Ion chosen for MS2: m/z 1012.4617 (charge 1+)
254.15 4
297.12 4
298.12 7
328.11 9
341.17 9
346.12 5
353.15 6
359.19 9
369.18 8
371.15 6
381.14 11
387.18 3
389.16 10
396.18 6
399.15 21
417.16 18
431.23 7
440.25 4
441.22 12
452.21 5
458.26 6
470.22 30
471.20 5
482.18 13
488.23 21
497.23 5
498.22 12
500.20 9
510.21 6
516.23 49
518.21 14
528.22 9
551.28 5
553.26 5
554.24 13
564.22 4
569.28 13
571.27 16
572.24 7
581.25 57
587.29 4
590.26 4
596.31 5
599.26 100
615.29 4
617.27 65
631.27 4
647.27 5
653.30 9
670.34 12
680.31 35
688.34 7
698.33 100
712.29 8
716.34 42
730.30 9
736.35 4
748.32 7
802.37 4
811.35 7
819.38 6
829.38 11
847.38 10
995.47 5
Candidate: EESAVTVMF
ID confidence: 99%
Modified residues: none | Theoretical neutral mass: 1011.4583 Da | Precursor mass error: -3.8 ppm | Backbone bonds with an ion: 6 of 8 | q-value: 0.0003 | From protein: Methionine adenosyltransferase 2 subunit beta (MAT2B, Q9NZL9) | Protein positions: 193-201 | Neutral mass: 1011.454 Da | Order not shown by the fragments: E1-S3
Identified fragments:
698.33 b7-H2O
599.26 b6-H2O
617.27 b6
516.23 b5
716.34 b7
488.23 a5
399.15 b4-H2O
417.16 b4
498.22 b5-H2O
829.38 b8-H2O
847.38 b8
389.16 a4
359.19 internal-SAVT
431.23 internal-VTVM
688.34 a7
819.38 a8
396.18 y3
346.12 b3
497.23 y4
596.31 y5
736.35 y7-H2O
297.12 y2
387.18 internal-ESAV

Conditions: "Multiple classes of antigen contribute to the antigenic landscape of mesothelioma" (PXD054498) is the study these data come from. Species of origin: Homo sapiens. Sample details: material: pleural effusion cells; clinical group: epithelioid malignant pleural mesothelioma; extract: HLA class I peptides (W6/32 immunoprecipitation). No protease was added before measurement. The spectra were recorded on Bruker Daltonics timsTOF series.